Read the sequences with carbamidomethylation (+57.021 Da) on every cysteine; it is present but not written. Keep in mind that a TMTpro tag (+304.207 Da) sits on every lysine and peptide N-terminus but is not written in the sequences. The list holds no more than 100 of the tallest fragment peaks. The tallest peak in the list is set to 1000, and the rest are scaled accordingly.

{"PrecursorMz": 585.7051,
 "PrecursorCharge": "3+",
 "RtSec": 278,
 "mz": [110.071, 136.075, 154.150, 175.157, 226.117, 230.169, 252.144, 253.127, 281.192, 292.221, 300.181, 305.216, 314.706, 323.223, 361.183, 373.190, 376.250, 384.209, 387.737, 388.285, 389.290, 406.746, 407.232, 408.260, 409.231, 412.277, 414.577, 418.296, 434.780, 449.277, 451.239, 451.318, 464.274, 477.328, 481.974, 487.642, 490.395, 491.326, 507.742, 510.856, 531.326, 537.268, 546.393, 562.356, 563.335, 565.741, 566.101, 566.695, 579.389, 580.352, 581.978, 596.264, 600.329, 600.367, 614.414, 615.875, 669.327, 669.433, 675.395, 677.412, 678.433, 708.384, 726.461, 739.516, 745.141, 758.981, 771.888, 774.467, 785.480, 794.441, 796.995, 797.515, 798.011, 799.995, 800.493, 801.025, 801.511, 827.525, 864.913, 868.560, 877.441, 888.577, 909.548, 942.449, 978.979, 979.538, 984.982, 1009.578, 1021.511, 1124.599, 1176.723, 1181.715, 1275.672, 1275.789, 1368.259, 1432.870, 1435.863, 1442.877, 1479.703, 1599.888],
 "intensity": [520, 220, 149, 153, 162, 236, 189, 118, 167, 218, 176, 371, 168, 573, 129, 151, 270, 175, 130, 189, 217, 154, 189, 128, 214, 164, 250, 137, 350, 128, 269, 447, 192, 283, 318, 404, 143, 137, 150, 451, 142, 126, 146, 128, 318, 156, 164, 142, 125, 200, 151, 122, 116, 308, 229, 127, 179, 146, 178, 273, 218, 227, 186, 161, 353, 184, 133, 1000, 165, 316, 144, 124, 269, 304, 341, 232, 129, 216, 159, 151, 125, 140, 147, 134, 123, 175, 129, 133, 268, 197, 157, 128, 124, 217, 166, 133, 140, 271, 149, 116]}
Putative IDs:
1. MKIPPEK (prob. 95%)
PTMs: only the fixed ones; Calculated monoisotopic mass: 1754.0946 Da; Explained intensity: 16%; Species: Homo sapiens; Neutral mass: 1754.093 Da; Residues whose order the peaks leave open: M1-K2, P5-E6
Peaks accounted for:
451.318 y1
677.412 y3
774.467 y4
387.737 y4 2+
868.560 b2
434.780 b2 2+
491.326 b3 2+
562.356 y2-H2O
563.335 y2-NH3
408.260 a1
305.216 intact tag

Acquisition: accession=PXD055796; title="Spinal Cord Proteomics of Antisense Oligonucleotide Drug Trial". The sample was prepared from Homo sapiens. Recorded for this sample: run type: fraction series; material: spinal cord tissue; extract: high-pH reversed-phase peptide fraction; fraction: 28. Digestion protease: trypsin. Acquired on Orbitrap Astral with HCD.